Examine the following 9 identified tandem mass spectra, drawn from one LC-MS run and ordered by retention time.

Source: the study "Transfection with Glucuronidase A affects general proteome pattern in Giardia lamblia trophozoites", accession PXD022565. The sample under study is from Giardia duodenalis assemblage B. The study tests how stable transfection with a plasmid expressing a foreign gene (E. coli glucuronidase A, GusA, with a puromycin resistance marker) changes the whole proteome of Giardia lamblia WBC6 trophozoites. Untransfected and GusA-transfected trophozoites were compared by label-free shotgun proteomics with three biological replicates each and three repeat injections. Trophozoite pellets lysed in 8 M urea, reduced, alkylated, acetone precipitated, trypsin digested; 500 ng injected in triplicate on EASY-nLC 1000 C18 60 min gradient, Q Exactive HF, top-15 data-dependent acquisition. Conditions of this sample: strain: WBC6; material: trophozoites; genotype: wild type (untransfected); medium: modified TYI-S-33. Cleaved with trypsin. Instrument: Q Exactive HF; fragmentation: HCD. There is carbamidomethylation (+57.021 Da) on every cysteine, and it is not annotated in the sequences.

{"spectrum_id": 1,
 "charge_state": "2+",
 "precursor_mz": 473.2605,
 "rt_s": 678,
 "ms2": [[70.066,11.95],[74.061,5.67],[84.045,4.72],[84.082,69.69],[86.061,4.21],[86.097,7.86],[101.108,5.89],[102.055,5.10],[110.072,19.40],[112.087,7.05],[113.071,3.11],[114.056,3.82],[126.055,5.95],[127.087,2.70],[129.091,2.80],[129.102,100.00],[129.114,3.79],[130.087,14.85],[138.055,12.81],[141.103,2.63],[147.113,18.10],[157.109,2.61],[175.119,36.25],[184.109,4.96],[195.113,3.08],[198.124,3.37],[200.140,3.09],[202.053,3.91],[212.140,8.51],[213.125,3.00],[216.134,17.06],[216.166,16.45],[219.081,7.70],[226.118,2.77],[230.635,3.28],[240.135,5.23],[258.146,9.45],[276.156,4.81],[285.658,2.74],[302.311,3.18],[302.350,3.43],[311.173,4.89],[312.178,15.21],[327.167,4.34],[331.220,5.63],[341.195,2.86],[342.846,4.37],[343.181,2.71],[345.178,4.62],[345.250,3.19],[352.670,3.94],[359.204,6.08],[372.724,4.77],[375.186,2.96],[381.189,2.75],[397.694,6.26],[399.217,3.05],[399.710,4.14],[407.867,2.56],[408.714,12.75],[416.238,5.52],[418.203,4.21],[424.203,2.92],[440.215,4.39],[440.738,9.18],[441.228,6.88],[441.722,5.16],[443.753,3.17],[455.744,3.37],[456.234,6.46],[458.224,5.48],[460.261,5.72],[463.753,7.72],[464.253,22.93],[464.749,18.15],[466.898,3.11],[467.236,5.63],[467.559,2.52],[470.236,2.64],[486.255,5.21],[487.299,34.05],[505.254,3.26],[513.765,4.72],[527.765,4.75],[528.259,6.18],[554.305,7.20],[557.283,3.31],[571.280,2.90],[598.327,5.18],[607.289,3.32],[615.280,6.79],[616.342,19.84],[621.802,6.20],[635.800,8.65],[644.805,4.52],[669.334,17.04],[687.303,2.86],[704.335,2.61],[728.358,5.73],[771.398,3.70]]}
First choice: KLEDERR (90%)
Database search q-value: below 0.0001
What each peak is: [(84.045, "Imm-E-H2O"), (84.082, "Imm-K-NH3"), (86.097, "Imm-L/I"), (101.108, "a1"), (102.055, "Imm-E"), (112.087, "Imm-R-NH3"), (129.114, "Imm-R"), (157.109, "y1-H2O"), (175.119, "y1"), (331.220, "y2"), (352.670, "y5 2+"), (460.261, "y3"), (464.253, "precursor-H2O 2+"), (464.749, "precursor-NH3 2+"), (486.255, "b4"), (557.283, "y4-H2O"), (687.303, "y5-NH3"), (704.335, "y5"), (771.398, "b6")]

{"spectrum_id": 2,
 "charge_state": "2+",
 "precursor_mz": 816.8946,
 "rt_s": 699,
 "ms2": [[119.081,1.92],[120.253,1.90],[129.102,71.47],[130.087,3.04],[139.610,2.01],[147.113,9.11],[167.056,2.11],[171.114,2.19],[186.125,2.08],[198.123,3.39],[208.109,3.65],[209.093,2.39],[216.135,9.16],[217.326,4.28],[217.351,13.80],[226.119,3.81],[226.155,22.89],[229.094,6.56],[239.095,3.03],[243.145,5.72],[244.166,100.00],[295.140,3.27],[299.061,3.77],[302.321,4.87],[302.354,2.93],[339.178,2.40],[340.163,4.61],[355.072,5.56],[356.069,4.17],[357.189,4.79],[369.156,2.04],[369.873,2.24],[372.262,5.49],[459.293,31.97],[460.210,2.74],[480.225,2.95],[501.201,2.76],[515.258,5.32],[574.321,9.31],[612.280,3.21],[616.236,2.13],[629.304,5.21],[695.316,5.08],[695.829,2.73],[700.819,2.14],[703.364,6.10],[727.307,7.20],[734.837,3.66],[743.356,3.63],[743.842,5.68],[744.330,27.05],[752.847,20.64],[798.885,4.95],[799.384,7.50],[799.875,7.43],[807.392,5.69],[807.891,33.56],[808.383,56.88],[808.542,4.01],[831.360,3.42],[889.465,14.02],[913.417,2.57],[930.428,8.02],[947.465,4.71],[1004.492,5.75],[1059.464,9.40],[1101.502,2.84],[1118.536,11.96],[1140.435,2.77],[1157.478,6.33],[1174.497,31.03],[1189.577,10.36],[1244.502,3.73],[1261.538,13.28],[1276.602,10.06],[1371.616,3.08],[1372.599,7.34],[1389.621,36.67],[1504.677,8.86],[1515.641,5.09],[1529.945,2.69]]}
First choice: KNNSANDSVEDSKPK (99%)
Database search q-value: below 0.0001
What each peak is: [(129.102, "y1-H2O"), (130.087, "y1-NH3"), (147.113, "y1"), (198.123, "SK-H2O internal"), (216.135, "SK internal"), (226.119, "b2-NH3"), (226.155, "y2-H2O"), (229.094, "NN internal"), (243.145, "b2"), (244.166, "y2"), (339.178, "b3-H2O"), (340.163, "b3-NH3"), (357.189, "b3"), (372.262, "y3"), (459.293, "y4"), (515.258, "b5"), (574.321, "y5"), (612.280, "b6-NH3"), (629.304, "b6"), (695.316, "b13 2+"), (695.829, "y13 2+"), (703.364, "y6"), (727.307, "b7-NH3"), (734.837, "b14-H2O 2+"), (743.842, "b14 2+"), (744.330, "b7"), (752.847, "y14 2+"), (807.891, "precursor-H2O 2+"), (808.383, "precursor-NH3 2+"), (831.360, "b8"), (889.465, "y8"), (930.428, "b9"), (1004.492, "y9"), (1059.464, "b10"), (1101.502, "y10-NH3"), (1118.536, "y10"), (1157.478, "b11-NH3"), (1174.497, "b11"), (1189.577, "y11"), (1244.502, "b12-NH3"), (1261.538, "b12"), (1276.602, "y12"), (1371.616, "b13-H2O"), (1372.599, "b13-NH3"), (1389.621, "b13"), (1504.677, "y14")]

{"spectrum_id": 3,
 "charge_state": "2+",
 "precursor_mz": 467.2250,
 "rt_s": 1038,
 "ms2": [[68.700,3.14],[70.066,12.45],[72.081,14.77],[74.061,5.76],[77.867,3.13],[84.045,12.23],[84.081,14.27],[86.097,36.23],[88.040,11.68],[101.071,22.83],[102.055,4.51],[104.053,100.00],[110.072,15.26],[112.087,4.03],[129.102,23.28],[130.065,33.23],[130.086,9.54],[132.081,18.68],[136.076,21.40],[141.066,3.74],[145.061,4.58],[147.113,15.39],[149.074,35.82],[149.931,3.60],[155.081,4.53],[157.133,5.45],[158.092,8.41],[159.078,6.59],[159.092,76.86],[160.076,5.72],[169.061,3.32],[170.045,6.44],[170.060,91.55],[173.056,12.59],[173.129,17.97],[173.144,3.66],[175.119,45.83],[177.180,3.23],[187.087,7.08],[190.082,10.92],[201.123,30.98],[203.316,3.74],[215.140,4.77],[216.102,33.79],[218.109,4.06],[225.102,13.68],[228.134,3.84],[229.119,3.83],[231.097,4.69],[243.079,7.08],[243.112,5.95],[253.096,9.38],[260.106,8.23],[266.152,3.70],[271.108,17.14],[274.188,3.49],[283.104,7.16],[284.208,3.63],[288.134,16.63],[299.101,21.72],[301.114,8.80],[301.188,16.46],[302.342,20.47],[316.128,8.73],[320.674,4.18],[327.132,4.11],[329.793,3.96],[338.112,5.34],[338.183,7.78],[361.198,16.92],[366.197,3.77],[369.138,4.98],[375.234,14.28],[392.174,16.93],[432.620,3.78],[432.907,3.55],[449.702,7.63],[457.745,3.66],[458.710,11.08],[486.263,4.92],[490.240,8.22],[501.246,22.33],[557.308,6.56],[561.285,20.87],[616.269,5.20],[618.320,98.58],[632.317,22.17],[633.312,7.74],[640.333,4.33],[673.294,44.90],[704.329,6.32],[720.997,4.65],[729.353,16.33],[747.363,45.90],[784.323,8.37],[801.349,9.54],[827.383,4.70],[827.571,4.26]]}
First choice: WEGGETVR (99%)
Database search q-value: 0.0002
What each peak is: [(72.081, "Imm-V"), (74.061, "Imm-T"), (84.045, "Imm-E-H2O"), (102.055, "Imm-E"), (112.087, "Imm-R-NH3"), (158.092, "y1-NH3"), (159.092, "Imm-W"), (175.119, "y1"), (274.188, "y2"), (288.134, "a2"), (316.128, "b2"), (375.234, "y3"), (458.710, "precursor-NH3 2+"), (486.263, "y4-H2O"), (618.320, "y6"), (729.353, "y7-H2O"), (747.363, "y7")]
Likely co-fragmented peptide: MQGDYYR (2+, m/z 466.70): b2 260.106, y2 338.183, y3 501.246, y4 616.269, y5 673.294, y6 801.349

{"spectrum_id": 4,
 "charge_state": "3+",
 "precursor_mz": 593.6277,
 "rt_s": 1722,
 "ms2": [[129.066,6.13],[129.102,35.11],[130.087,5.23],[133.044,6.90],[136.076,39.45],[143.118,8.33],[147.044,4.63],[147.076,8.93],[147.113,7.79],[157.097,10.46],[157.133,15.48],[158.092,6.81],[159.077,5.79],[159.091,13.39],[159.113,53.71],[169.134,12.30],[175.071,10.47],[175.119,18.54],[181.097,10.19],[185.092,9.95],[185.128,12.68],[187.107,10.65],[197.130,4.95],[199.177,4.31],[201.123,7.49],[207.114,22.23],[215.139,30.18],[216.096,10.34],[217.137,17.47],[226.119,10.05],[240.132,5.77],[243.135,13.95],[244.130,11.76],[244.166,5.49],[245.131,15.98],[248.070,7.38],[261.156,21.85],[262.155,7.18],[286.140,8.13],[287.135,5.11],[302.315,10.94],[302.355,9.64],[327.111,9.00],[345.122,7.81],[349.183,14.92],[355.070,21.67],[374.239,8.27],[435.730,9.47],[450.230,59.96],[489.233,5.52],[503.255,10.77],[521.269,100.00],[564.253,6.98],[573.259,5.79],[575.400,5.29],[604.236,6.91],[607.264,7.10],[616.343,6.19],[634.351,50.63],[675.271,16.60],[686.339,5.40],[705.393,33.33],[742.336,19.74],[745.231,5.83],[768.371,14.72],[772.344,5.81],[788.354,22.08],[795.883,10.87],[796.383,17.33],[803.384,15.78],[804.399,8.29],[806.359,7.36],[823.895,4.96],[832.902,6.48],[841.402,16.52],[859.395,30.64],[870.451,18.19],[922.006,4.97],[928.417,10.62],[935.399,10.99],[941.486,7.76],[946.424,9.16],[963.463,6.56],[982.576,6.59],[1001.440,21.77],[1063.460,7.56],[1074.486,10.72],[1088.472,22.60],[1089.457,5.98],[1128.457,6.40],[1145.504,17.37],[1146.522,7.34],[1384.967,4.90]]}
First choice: SSEYHALASQALATSSR (99%)
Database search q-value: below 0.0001
What each peak is: [(136.076, "Imm-Y"), (147.076, "a2"), (158.092, "y1-NH3"), (175.071, "b2"), (175.119, "y1"), (287.135, "ASQ internal"), (349.183, "y3"), (450.230, "y4"), (503.255, "y5-H2O"), (521.269, "y5"), (564.253, "b11-H2O 2+"), (573.259, "b11 2+"), (604.236, "b5"), (616.343, "y6-H2O"), (634.351, "y6"), (675.271, "b6"), (705.393, "y7"), (788.354, "b7"), (859.395, "b8"), (928.417, "b9-H2O"), (946.424, "b9"), (1074.486, "b10")]

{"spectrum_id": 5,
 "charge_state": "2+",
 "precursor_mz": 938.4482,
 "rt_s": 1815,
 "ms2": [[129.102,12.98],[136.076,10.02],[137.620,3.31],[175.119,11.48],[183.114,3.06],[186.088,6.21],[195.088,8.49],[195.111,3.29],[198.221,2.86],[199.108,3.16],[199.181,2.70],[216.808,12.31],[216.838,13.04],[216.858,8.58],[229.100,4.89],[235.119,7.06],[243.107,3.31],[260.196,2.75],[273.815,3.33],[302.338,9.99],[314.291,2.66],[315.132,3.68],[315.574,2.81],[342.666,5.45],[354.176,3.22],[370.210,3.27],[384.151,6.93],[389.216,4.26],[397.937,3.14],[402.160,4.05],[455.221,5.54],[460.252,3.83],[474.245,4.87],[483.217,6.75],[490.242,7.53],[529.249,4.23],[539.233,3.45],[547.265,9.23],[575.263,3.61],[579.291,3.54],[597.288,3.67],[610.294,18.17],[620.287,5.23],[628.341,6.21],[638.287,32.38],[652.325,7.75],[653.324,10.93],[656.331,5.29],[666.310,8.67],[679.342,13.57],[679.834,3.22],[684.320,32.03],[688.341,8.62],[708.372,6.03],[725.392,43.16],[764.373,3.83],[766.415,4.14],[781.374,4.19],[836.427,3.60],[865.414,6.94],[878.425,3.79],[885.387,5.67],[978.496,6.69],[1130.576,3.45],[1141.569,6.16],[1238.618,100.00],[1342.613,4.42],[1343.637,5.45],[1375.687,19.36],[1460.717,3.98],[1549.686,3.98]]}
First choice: ANESVHPYLTCAGISTR (90%)
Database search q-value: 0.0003
What each peak is: [(136.076, "Imm-Y"), (175.119, "y1"), (186.088, "b2"), (235.119, "HP internal"), (315.132, "b3"), (384.151, "b4-H2O"), (402.160, "b4"), (483.217, "b5-H2O"), (610.294, "a6"), (620.287, "b6-H2O"), (638.287, "b6"), (679.342, "y12-H2O 2+"), (679.834, "y12-NH3 2+"), (688.341, "y12 2+"), (764.373, "y7"), (865.414, "y8"), (978.496, "y9"), (1141.569, "y10"), (1238.618, "y11"), (1375.687, "y12")]

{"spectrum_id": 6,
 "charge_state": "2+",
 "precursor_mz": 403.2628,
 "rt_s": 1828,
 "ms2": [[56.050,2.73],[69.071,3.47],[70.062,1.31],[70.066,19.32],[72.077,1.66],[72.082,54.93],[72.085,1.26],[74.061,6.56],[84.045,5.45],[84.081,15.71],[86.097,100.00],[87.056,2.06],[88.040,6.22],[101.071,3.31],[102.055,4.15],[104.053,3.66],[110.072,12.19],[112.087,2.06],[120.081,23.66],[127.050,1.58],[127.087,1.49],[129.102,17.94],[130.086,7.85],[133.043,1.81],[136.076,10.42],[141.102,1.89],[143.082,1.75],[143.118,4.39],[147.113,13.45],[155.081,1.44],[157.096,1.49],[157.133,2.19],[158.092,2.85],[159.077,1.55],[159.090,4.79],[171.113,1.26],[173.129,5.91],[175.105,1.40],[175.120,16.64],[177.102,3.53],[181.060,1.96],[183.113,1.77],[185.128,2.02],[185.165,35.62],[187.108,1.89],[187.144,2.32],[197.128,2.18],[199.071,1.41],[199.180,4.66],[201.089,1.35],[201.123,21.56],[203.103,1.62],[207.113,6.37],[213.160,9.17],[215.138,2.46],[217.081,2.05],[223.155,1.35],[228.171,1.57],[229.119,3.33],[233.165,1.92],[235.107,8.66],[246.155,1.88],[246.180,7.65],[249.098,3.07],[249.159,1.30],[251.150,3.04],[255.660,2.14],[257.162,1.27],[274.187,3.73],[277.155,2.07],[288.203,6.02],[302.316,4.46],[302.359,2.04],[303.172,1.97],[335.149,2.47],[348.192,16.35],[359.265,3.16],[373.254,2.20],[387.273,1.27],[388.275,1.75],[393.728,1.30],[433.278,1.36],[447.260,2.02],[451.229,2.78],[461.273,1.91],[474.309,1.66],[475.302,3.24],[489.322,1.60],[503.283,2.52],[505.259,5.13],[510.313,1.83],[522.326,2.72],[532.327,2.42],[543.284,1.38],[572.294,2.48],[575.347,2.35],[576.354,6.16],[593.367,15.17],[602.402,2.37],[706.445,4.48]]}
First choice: VLAYLVK (99%)
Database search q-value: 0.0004
What each peak is: [(72.082, "Imm-V"), (84.081, "Imm-K-NH3"), (86.097, "Imm-L/I"), (129.102, "y1-H2O"), (130.086, "y1-NH3"), (136.076, "Imm-Y"), (147.113, "y1"), (157.133, "LA-CO internal"), (185.128, "LA internal"), (185.165, "a2"), (207.113, "AY-CO internal"), (213.160, "b2"), (228.171, "y2-H2O"), (235.107, "AY internal"), (246.180, "y2"), (249.159, "YL-CO internal"), (277.155, "YL internal"), (348.192, "LAY internal"), (359.265, "y3"), (447.260, "b4"), (461.273, "LAYL internal"), (522.326, "y4"), (593.367, "y5"), (706.445, "y6")]

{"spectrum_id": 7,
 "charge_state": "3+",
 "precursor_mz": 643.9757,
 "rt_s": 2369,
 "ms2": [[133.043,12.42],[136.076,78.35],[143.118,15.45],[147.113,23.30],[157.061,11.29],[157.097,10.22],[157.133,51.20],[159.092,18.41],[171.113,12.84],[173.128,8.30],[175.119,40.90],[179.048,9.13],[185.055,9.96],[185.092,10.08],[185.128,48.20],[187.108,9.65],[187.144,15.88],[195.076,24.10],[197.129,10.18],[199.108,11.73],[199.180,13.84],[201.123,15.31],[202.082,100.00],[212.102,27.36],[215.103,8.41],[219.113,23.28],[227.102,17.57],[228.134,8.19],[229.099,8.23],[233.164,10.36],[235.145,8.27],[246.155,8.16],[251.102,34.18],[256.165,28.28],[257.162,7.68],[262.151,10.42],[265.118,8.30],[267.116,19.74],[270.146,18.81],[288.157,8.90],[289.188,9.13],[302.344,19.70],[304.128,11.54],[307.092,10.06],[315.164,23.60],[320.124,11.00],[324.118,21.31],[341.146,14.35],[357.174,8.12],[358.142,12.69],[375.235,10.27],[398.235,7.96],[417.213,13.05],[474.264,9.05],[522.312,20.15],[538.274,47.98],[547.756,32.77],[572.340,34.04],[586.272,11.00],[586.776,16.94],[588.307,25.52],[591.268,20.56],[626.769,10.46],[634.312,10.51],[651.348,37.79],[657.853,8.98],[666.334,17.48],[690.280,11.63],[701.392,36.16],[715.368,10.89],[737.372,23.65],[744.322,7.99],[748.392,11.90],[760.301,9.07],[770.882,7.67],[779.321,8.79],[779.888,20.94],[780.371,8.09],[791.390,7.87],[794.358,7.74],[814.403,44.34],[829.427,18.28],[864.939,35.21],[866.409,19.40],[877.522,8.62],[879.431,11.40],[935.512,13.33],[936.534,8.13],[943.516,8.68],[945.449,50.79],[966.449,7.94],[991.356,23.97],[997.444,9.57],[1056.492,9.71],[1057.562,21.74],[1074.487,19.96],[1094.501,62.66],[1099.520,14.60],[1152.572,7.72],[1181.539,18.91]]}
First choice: SNLFSSLSPMEAQPHER (99%)
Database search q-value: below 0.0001
What each peak is: [(175.119, "y1"), (185.055, "b2-NH3"), (202.082, "b2"), (270.146, "SSL-H2O internal"), (288.157, "SSL internal"), (315.164, "b3"), (358.142, "PME internal"), (538.274, "y4"), (547.756, "y9 2+"), (591.268, "y10 2+"), (666.334, "y5"), (737.372, "y6"), (866.409, "y7"), (997.444, "y8"), (1094.501, "y9"), (1181.539, "y10")]

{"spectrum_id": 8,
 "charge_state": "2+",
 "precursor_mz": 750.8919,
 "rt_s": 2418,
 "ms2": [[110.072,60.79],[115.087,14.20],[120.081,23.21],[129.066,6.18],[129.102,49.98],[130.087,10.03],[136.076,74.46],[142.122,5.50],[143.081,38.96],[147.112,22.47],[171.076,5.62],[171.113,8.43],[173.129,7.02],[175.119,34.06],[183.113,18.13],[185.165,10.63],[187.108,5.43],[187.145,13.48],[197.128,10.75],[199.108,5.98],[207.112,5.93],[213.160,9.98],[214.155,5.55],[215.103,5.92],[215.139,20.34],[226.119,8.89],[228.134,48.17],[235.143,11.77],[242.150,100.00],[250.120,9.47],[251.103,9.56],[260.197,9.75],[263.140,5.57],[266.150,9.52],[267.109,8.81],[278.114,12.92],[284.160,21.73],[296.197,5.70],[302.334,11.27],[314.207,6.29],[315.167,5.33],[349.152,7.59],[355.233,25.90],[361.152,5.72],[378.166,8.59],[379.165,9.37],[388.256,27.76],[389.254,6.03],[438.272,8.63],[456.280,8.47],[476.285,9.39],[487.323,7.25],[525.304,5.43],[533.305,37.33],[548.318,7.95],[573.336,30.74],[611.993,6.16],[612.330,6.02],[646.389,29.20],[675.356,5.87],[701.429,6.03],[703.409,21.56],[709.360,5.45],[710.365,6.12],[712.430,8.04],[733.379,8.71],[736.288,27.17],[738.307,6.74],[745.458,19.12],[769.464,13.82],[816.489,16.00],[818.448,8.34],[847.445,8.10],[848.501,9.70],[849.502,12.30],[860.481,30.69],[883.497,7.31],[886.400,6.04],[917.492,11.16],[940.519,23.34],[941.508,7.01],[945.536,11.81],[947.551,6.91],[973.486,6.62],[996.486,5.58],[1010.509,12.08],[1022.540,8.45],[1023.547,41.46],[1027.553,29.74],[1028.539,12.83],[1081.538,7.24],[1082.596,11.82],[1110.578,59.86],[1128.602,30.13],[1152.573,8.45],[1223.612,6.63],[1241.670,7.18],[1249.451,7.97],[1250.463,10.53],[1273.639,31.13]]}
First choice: GAVYSYDVIGSTLR (99%)
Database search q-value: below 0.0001
What each peak is: [(129.066, "b2"), (136.076, "Imm-Y"), (175.119, "y1"), (228.134, "b3"), (378.166, "YDV internal"), (389.254, "y3"), (476.285, "y4"), (533.305, "y5"), (646.389, "y6"), (738.307, "b7-H2O"), (745.458, "y7"), (860.481, "y8"), (1023.547, "y9"), (1110.578, "y10"), (1273.639, "y11")]

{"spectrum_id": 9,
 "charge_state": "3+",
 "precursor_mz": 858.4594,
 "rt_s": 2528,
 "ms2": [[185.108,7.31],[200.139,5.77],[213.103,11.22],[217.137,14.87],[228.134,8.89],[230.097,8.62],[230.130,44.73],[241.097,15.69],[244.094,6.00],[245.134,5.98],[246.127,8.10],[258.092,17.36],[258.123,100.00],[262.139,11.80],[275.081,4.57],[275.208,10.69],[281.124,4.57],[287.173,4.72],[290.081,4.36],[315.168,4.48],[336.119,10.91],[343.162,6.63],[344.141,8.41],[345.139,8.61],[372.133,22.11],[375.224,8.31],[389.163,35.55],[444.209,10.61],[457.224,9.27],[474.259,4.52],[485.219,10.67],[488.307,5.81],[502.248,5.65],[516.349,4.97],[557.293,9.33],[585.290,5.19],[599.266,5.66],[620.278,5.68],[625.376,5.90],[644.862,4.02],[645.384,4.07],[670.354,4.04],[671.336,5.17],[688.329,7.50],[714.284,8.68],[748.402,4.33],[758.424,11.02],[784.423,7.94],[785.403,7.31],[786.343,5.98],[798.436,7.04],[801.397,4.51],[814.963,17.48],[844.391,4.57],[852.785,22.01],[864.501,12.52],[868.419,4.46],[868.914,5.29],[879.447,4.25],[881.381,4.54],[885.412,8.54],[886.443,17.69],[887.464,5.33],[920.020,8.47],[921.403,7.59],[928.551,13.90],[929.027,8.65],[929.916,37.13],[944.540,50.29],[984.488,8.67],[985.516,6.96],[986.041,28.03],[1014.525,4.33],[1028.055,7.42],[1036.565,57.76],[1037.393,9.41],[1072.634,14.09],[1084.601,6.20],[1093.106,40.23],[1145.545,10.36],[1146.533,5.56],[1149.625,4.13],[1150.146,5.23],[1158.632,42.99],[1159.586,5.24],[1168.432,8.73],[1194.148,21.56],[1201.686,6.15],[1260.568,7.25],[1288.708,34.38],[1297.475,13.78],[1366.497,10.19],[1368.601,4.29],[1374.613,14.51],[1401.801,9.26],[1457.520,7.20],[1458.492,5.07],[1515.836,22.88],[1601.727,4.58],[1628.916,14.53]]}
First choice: WAMLTDQVINISEKPTTEQLKK (99%)
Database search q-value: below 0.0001
What each peak is: [(200.139, "QV-CO internal"), (217.137, "ML-CO internal"), (228.134, "QV internal"), (230.130, "a2"), (244.094, "DQ internal"), (245.134, "ML internal"), (258.123, "b2"), (275.208, "y2"), (315.168, "NIS internal"), (343.162, "DQV internal"), (345.139, "TDQ internal"), (389.163, "b3"), (444.209, "TDQV internal"), (502.248, "b4"), (516.349, "y4"), (585.290, "b5-H2O"), (644.862, "y11 2+"), (645.384, "y5"), (758.424, "y13 2+"), (814.963, "y14 2+"), (852.785, "precursor-NH3 3+"), (864.501, "y15 2+"), (920.020, "y16-NH3 2+"), (944.540, "y8"), (986.041, "y17 2+"), (1028.055, "y18-NH3 2+"), (1036.565, "y18 2+"), (1072.634, "y9"), (1084.601, "y19-NH3 2+"), (1093.106, "y19 2+"), (1149.625, "y20-H2O 2+"), (1158.632, "y20 2+"), (1194.148, "y21 2+"), (1201.686, "y10"), (1288.708, "y11"), (1401.801, "y12"), (1515.836, "y13"), (1628.916, "y14")]